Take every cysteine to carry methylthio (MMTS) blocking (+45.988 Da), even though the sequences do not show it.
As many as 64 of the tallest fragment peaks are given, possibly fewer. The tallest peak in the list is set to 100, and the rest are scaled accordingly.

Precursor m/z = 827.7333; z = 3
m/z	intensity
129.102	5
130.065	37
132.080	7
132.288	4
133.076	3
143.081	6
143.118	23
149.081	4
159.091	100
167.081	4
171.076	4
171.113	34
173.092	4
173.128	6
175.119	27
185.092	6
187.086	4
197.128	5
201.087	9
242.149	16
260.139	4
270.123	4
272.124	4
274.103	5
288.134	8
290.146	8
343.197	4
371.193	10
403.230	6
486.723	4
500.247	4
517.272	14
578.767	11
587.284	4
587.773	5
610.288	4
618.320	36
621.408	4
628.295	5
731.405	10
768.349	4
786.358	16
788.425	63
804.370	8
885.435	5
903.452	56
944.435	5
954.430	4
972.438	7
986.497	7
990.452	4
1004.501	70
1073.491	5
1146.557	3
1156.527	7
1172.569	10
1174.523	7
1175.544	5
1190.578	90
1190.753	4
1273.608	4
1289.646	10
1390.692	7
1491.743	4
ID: VAAESSTGTWTTVWTDGLTNLDR
Assignment confidence: 99%
Modified residues: none
Theoretical neutral mass: 2480.1819 Da
Precursor mass error: -1.6 ppm
Bond coverage: 17 of 22
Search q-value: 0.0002
Measured neutral mass: 2480.178 Da
Termini: one end was not made by the enzyme
Stretches of unproven order: V1-A2, S5-T9
Fragment annotation:
- 175.119: y1 +R
- 290.146: y2 +D
- 403.230: y3 +L
- 517.272: y4 +N
- 618.320: y5 +T
- 731.405: y6 +L
- 788.425: y7 +G
- 903.452: y8 +D
- 1004.501: y9 +T
- 1190.578: y10 +W
- 1289.646: y11 +V
- 1390.692: y12 +T
- 1491.743: y13 +T
- 171.113: b2 +VA
- 242.149: b3 +A
- 371.193: b4 +E
- 804.370: b9
- 990.452: b10 +W
- 500.247: y4-NH3
- 885.435: y8-H2O
- 986.497: y9-H2O
- 1172.569: y10-H2O
- 587.284: y10-NH3++
- 628.295: b7-H2O
- 786.358: b9-H2O
- 972.438: b10-H2O
- 1073.491: b11-H2O
- 1273.608: b13-H2O
- 143.118: a2
- 343.197: a4
- 143.081: internal AA
- 173.092: internal AE-CO
- 201.087: internal AE
- 260.139: internal TW-CO
- 270.123: internal TW-H2O
- 272.124: internal AAE
- 274.103: internal TDG
- 288.134: internal TW
- 159.091: immonium W

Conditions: The sample was prepared from Marchantia polymorpha. The peptides result from digestion with trypsin. The instrument was Orbitrap Exploris 480, and the fragmentation method was HCD.